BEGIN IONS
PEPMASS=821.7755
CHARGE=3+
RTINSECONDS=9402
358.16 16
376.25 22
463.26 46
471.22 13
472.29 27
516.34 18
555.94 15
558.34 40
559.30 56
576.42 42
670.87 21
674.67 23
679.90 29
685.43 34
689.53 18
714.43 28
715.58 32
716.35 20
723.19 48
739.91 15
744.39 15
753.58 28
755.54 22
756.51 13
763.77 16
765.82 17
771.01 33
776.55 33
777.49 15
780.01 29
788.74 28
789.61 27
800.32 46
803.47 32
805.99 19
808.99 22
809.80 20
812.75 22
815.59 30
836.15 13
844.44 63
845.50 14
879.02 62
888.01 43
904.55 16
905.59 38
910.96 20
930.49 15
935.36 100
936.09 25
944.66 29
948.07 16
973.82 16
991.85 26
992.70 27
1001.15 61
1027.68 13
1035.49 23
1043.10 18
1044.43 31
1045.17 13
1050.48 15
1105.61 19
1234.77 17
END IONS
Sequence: (tmt)-SMQVASASHTESLESLLSK(tmt) 99%
Intensity explained: 48%
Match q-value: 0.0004
Protein: Cytoskeleton-associated protein 4 (Ckap4, D3ZH41)
Position in protein: 402-420
Species: Rattus norvegicus
Fragment matches: 376.25 = y1; 463.26 = y2; 576.42 = y3; 689.53 = y4; 776.55 = y5; 905.59 = y6; 1105.61 = y8; 1234.77 = y9; 904.55 = b7; 679.90 = b11^2+; 723.19 = b12^2+; 780.01 = b13^2+; 844.44 = b14^2+; 888.01 = b15^2+; 1001.15 = b17^2+; 1044.43 = b18^2+; 558.34 = b3-H2O; 559.30 = b3-NH3; 555.94 = b9-H2O^2+; 670.87 = b11-H2O^2+; 714.43 = b12-H2O^2+; 771.01 = b13-H2O^2+; 879.02 = b15-H2O^2+; 944.66 = y16^2+ or b16^2+; 777.49 = y5 isotope

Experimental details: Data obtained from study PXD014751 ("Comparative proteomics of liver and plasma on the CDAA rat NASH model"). The sample is from Rattus norvegicus. Conditions of this sample: strain: Han Wistar (RjHan:WI); time: 12 weeks on diet; diet: CDAA and CSAA animals mixed in one TMT plex. The digest was prepared with trypsin. The instrument in this experiment was Orbitrap Fusion Lumos; ions were fragmented by CID. Fragment m/z values are accurate only to about 0.5.